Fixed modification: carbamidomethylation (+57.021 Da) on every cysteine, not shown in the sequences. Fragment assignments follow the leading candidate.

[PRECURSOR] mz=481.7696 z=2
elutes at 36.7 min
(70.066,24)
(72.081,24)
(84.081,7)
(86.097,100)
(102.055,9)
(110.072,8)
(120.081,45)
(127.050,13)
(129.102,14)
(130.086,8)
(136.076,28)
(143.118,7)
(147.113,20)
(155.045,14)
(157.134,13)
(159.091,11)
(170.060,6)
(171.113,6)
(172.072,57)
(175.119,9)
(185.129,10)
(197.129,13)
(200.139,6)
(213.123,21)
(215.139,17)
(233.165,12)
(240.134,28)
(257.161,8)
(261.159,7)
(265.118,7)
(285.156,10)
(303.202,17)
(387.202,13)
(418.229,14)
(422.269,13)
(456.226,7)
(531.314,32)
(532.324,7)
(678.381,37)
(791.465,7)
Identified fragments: y1+ +K 147.113, y3+ +GV 303.202, y4+ +D 418.229, y5+ +I 531.314, y6+ +F 678.381, y7+ +I 791.465, b2+ +GN 172.072, b3+ +I 285.156, y1-H2O+ 129.102, y1-NH3+ 130.086, b2-NH3+ 155.045, a3+ 257.161, internal IF-CO 233.165, internal IF 261.159, imm. V 72.081, imm. K-NH3 84.081, imm. L/I 86.097, imm. F 120.081
ID: GNIFIDGVK
Match confidence: 99%
Monoisotopic mass: 961.5233 Da
Precursor mass error: +1.4 ppm
Explained intensity: 61%
Bond coverage: 6 of 8
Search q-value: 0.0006
Residues the ladder does not order: G1-N2, G7-V8

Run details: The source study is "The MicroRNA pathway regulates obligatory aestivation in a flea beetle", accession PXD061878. Source species: Psylliodes chrysocephalus. Sample conditions: material: whole body, adult females (pool of 4). enzyme=trypsin. Fragment spectra were generated by HCD and measured on Q Exactive.